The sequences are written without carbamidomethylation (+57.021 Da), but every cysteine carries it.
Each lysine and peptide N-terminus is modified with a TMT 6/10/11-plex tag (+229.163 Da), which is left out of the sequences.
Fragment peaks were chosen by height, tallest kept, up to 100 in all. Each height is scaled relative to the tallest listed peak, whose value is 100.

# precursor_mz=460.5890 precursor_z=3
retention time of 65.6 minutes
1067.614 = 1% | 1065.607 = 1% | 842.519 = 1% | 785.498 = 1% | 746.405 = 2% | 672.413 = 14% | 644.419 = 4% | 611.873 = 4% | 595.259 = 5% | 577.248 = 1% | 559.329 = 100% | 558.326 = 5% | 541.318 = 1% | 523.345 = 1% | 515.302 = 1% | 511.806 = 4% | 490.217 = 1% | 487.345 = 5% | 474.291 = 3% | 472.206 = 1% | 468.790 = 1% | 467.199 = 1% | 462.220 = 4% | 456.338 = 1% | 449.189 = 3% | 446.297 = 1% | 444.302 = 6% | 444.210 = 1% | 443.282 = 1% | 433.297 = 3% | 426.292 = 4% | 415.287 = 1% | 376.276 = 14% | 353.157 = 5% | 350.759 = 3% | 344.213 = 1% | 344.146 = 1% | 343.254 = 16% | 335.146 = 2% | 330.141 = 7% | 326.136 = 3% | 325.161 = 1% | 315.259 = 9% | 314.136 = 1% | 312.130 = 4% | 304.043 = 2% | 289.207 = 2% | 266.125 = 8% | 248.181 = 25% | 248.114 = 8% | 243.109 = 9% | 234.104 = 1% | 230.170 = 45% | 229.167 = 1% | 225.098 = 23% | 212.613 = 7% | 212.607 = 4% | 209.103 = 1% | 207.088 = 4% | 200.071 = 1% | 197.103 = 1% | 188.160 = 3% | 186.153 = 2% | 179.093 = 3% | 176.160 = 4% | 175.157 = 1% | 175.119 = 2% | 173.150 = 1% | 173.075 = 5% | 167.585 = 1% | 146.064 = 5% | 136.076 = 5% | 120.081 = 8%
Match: LTDLLGAHSHS, 0.99
Modifications: only the fixed ones | Molecular formula: C57[13C]4H99N16[15N]O19 | Calculated mass: 1378.7408 Da | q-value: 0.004 | Source protein: 2-oxo-4-hydroxy-4-carboxy-5-ureidoimidazoline decarboxylase (Urad, Q283N4) | Taxon: Mus musculus | Neutral mass: 1378.745 Da | Peptide ends: one end was not made by the enzyme
Peak identities: 559.33: b3 | 230.17: intact tag | 225.10: y2-H2O | 343.25: b1 | 672.41: b4 | 243.11: y2 | 315.26: a1 | 266.13: internal-GAH | 330.14: y3 | 444.30: b2 | 353.16: internal-GAHS | 595.26: y6 | 312.13: y3-H2O | 644.42: a4 | 426.29: b2-H2O | 449.19: y4-H2O | 577.25: y6-H2O | 467.20: y4 | 541.32: b3-H2O | 209.10: internal-AH | 842.52: b6 | 234.10: y4²⁺ | 785.50: b5

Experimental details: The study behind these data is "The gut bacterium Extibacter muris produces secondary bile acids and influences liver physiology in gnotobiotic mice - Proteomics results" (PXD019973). The specimen is from Mus musculus. Experimental condition: material: liver. Protease for the digest: trypsin. The instrument used was Q Exactive HF.